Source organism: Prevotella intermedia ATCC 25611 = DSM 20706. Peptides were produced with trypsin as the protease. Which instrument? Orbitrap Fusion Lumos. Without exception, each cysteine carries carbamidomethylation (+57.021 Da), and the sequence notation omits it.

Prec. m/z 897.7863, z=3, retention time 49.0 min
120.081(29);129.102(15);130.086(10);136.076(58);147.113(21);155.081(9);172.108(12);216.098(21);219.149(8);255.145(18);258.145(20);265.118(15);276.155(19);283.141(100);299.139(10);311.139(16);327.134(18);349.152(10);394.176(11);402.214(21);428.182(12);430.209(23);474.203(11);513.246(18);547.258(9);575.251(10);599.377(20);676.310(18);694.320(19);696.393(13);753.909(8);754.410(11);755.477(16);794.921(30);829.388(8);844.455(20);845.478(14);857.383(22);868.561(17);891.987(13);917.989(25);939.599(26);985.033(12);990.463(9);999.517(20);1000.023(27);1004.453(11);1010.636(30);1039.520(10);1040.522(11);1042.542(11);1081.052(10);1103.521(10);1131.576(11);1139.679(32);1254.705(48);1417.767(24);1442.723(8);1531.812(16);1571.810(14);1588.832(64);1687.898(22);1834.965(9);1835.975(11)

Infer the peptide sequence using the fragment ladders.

In neutral form, the 3+ precursor at m/z 897.7863 has a mass of 2690.337 Da.

y series from the C-terminal end, starting value H2O + H+ (19.018):
y1 147.113: +128.095 = K
y2 276.155: +129.042 = E
y(n) 599.377: +323.222 = a gap of unknown composition
y(n) 755.477: +156.100 = R
y(n) 868.561: +113.084 = L/I
y(n) 939.599: +71.038 = A
y(n) 1010.636: +71.037 = A
y(n) 1139.679: +129.043 = E
y(n) 1254.705: +115.026 = D
y(n) 1417.767: +163.062 = Y
y(n) 1531.812: +114.045 = N
y(n) 1588.832: +57.020 = G
y(n) 1687.898: +99.066 = V
y(n) 1834.965: +147.067 = F
Whole peptide (MH+) minus the last y ion: 856.38 = a gap of unknown composition

From a start of one proton (1.007), the b ions read from the N-terminal end:
b2 155.081: +154.074 = a mass that would fit G + P
b3 283.141: +128.060 = Q
b4 430.209: +147.068 = F
b6 694.320: +264.111 = a mass that would fit T + Y
b7 857.383: +163.063 = Y
b8 1004.453: +147.070 = F
b9 1103.521: +99.068 = V

Reading, N- to C-terminus: <154.074>QF<264.111>YFVGNYDEAALR<323.222>EK (unresolved stretches are given as masses). Each L may be isoleucine.

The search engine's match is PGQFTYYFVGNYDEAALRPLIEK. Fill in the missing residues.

PG weighs 154.074, for the gap of 154.074.
TY weighs 264.111, for the gap of 264.111.
PLI weighs 323.221, for the gap of 323.222.
The peptide's calculated mass is 2690.338 Da.

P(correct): 0.99
Fragment assignments: 283.141 b3, 1588.832 y14, 136.076 Y immonium, 1254.705 y11, 1139.679 y10, 1010.636 y9, 794.921 y14^2, 120.081 F immonium, 1000.023 y17^2 13C, 939.599 y8, 917.989 y16^2, 1417.767 y12, 430.209 b4, 1687.898 y15, 857.383 b7, 402.214 a4, 147.113 y1, 599.377 y5, 258.145 y2-H2O, 844.455 y15^2, 999.517 y17^2, 694.320 b6, 276.155 y2, 676.310 b6-H2O, 255.145 a3, 327.134 internal YY, 513.246 b5-H2O, 868.561 y7, 755.477 y6, 1531.812 y13, 311.139 internal YF, 265.118 internal TY, 129.102 y1-H2O, 1571.810 y14-NH3, 428.182 internal TYY, 1835.975 y16 13C, 1004.453 b8, 1131.576 y19^2, 474.203 internal YYF, 1081.052 y18^2, 1103.521 b9, 130.086 y1-NH3, 299.139 internal YY-CO, 575.251 internal FTYY, 1834.965 y16, 155.081 b2, 829.388 a7